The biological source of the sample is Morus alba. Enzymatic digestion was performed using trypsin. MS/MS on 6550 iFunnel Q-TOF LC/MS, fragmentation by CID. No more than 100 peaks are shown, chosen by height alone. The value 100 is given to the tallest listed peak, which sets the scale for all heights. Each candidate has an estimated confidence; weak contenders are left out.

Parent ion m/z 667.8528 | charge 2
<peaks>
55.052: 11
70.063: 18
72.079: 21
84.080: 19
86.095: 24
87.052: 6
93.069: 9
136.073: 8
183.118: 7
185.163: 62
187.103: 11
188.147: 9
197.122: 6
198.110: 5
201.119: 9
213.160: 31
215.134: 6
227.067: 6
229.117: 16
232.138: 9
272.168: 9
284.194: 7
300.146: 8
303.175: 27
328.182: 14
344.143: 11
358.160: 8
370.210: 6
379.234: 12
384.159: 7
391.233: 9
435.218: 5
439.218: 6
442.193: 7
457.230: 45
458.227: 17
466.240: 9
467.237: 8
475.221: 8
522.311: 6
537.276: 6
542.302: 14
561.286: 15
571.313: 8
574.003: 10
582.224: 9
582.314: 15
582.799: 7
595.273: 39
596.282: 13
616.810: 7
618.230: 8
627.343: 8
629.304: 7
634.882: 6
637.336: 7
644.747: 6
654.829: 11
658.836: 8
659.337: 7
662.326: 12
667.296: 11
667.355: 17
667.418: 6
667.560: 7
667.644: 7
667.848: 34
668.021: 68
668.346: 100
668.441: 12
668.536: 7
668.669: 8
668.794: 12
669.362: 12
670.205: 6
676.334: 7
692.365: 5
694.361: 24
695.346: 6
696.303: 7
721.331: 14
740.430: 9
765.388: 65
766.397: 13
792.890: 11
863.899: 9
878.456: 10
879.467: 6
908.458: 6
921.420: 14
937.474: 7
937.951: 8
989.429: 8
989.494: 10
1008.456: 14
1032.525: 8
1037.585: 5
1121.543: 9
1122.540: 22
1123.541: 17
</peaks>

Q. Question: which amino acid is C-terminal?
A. Arginine (R).

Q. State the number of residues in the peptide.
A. Number of residues: 12.

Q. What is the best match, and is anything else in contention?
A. VIDEIAVEYAGR - 0.99

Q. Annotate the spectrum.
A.
imm V 72.079
imm L/I 86.095
imm Y 136.073
a2 185.163
b2 213.160
internal ID 229.117
y2 232.138
internal IAV 284.194
y3 303.175
b3 328.182
internal IDE 358.160
b4-H2O 439.218
b4 457.230
y4 466.240
y5 595.273
y5 isotope 596.282
p-H2O++ 658.836
p-H2O++ isotope 659.337
p++ 667.848
y6-H2O 676.334
y6 694.361
b7 740.430
y7 765.388
y7 isotope 766.397
y8 878.456
y8 isotope 879.467
y9-H2O 989.494
b9 1032.525
y10 1122.540
y10 isotope 1123.541

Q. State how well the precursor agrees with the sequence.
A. m/z (calc) = 667.8512; error = +2.4 ppm.